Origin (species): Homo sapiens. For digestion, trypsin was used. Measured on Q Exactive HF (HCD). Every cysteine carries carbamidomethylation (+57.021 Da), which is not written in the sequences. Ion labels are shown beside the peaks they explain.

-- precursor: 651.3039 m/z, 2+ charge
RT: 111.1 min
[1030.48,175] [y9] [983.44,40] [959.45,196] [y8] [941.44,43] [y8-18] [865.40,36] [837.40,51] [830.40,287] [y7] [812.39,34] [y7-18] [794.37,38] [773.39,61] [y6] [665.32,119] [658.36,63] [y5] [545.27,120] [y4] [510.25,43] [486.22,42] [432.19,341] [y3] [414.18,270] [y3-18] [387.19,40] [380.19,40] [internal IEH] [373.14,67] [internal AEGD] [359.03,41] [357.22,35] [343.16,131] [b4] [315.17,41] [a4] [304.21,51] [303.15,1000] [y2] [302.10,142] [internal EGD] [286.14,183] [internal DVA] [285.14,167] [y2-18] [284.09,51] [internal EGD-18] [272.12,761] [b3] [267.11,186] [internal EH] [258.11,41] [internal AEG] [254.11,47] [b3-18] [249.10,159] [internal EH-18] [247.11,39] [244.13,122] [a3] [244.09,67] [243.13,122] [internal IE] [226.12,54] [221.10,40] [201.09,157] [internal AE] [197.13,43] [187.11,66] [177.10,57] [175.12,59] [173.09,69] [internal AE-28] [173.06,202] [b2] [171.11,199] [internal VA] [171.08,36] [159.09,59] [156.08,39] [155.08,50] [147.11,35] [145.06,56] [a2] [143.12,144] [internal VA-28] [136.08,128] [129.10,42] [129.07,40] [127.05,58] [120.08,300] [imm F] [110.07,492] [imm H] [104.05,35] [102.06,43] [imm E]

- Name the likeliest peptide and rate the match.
  GDVAEGDLIEHF
Assignment confidence: almost certain

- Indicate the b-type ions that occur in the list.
  b2, b3 and b4.

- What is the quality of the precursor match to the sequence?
  The calculated m/z is 651.3040, so the error is -0.2 ppm.

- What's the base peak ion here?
  m/z 303.15 = y2; the last 2 residues (HF), charge 1+.